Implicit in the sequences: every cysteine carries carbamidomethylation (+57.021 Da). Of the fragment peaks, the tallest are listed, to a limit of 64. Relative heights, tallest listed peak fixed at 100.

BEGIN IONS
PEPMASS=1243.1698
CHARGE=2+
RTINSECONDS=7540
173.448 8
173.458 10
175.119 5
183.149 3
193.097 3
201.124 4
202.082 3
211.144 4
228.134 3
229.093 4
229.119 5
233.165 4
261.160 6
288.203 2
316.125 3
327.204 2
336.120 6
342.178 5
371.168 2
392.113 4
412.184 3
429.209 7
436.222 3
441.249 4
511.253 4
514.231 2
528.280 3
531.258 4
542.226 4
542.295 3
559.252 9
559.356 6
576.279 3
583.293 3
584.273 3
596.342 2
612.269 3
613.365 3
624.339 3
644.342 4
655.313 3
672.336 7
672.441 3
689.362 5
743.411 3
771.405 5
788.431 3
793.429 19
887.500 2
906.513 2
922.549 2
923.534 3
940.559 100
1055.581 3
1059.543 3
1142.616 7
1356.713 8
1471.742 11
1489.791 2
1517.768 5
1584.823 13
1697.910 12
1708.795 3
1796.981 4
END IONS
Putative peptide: FLSNNLVILDDVSDPGNLGTIIR (confidence 0.99)
Modifications: none | Elemental formula: C110H181N29O36 | Monoisotopic mass: 2484.3224 Da | Error: +1.1 ppm | Backbone bonds with an ion: 14 of 22 | Protein: RNA methyltransferase, TrmH family (HMPREF0397_1551, D5REB6) | Position in protein: 103-125 | Residues whose order the peaks leave open: F1-L2, S3-N5, D11-V12, P15-N17, G19-I21
Peak identities:
- y1 +R, 175.12
- y2 +I, 288.20
- y5 +GTI, 559.36
- y6 +L, 672.44
- y9 +PGN, 940.56
- y10 +D, 1055.58
- y11 +S, 1142.62
- y13 +DV, 1356.71
- y14 +D, 1471.74
- y15 +L, 1584.82
- y16 +I, 1697.91
- y17 +V, 1796.98
- b2 +FL, 261.16
- b5 +SNN, 576.28
- b6 +L, 689.36
- b7 +V, 788.43
- y9-18, 922.55
- y9-17, 923.53
- b5-17, 559.25
- b6-17, 672.34
- b7-17, 771.41
- a2, 233.17
- internal LS, 201.12
- internal SN, 202.08
- internal NL, 228.13
- internal NN, 229.09
- internal LD, 229.12
- internal SNN, 316.13
- internal NLV, 327.20
- internal NNL, 342.18
- internal LSNN, 429.21
- internal NNLV, 441.25

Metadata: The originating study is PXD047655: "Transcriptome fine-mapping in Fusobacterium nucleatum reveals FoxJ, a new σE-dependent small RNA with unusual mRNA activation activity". The sample under study is from Fusobacterium nucleatum subsp. nucleatum ATCC 23726. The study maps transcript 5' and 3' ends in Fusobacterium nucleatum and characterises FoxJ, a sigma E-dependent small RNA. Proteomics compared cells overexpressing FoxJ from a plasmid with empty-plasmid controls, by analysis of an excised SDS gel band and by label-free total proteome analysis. Enzyme used for proteolysis: trypsin. The spectra come from Orbitrap Fusion, and fragmentation was by HCD.